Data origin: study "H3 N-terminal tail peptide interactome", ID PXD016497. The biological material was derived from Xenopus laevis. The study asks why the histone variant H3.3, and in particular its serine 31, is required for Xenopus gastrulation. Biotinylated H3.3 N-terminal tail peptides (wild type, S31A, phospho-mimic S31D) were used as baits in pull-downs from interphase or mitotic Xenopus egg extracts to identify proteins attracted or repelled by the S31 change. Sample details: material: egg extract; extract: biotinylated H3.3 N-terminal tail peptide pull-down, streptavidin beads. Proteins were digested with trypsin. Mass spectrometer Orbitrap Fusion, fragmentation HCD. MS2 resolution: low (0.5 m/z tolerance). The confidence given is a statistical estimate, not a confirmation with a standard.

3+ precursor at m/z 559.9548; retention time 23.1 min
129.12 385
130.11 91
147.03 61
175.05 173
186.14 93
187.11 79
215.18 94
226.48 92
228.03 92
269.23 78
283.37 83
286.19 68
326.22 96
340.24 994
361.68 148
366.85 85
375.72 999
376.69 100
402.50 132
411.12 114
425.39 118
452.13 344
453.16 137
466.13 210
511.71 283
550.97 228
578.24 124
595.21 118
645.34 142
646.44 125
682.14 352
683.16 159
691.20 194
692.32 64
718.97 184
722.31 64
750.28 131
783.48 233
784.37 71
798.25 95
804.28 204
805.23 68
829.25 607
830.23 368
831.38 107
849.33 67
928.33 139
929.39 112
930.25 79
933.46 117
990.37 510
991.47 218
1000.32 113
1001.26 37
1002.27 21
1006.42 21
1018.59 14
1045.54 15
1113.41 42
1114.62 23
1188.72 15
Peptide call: SRAHLNAVFSEYQR, 0.99
Mods: none
Mass error: +2.5 ppm
Share of listed intensity explained: 50%
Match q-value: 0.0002
Neutral mass: 1676.843 Da
Residues whose order the peaks leave open: S1-H4, F9-S10, Y12-Q13
Fragment ions: y1 = 175.05, y3 = 466.13, y4 = 595.21, y6 = 829.25, y7 = 928.33, y9 = 1113.41, b4 = 452.13, b4++ = 226.48, b6++ = 340.24, b7 = 750.28, b7++ = 375.72, b8 = 849.33, b8++ = 425.39, y2-NH3 = 286.19, y4-NH3 = 578.24, a7 = 722.31, y5 or y11++ = 682.14, b4 isotope = 453.16, y6 isotope = 830.23